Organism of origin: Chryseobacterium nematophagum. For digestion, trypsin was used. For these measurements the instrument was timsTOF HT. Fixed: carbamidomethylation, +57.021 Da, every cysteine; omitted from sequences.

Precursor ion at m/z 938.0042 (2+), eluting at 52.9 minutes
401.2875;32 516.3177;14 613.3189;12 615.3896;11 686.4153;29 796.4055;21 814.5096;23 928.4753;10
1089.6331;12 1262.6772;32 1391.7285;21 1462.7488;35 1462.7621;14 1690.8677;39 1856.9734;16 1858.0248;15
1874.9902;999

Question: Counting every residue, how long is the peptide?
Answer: Its length is 17 residues.

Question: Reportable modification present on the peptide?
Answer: No, there is none to report.

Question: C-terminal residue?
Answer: It is arginine (R).

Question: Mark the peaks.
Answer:
ion	m/z
prec	1874.9902
y15	1690.8677
y13	1462.7488
y3	401.2875
y11	1262.6772
y6	686.4153
y7	814.5096
y14^2+	796.4055
y12	1391.7285
y4	516.3177
b6	613.3189
y5	615.3896

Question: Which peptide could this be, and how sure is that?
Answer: ALVEAEGDFEKAVDILR
Confidence: very high, 99%